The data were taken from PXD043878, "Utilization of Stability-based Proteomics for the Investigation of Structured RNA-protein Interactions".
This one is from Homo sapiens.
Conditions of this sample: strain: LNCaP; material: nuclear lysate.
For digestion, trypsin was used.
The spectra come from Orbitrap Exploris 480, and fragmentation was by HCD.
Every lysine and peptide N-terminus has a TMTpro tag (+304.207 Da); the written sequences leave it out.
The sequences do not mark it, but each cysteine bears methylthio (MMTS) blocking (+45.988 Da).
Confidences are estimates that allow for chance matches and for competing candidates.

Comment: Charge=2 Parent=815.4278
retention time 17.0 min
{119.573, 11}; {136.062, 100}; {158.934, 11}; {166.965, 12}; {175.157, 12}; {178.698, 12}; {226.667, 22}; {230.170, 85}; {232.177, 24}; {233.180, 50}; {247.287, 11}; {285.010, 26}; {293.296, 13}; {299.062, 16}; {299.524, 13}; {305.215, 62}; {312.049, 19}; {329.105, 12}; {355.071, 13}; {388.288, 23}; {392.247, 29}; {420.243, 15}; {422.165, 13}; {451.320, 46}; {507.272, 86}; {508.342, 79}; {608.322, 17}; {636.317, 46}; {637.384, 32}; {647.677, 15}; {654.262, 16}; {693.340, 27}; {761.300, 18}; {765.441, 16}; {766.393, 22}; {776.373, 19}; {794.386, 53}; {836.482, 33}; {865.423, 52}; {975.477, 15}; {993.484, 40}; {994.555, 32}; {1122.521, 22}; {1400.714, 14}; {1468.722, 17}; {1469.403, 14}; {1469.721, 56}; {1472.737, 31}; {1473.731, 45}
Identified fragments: [(305.22, "tag ion"), (392.25, "b1"), (451.32, "y1"), (507.27, "b2"), (508.34, "y2"), (608.32, "a3"), (636.32, "b3"), (637.38, "y3"), (693.34, "b4"), (765.44, "y4"), (766.39, "a5"), (776.37, "b5-H2O"), (794.39, "b5"), (836.48, "y5"), (865.42, "b6"), (975.48, "b7-H2O"), (993.48, "b7"), (994.56, "y7"), (1122.52, "b8")]
Possible sequences:
  SDEGTAQEGK 0.99
Molecular formula: C55[13C]14H114N14[15N]4O26; Intensity explained: 49%; Cleavages seen: 9 of 9; Protein: MARCKS-related protein (MARCKSL1, P49006); Position in protein: 135-144; Organism: Homo sapiens; Neutral mass: 1628.841 Da; Peptide ends: one end was not made by the enzyme; Order not shown by the fragments: none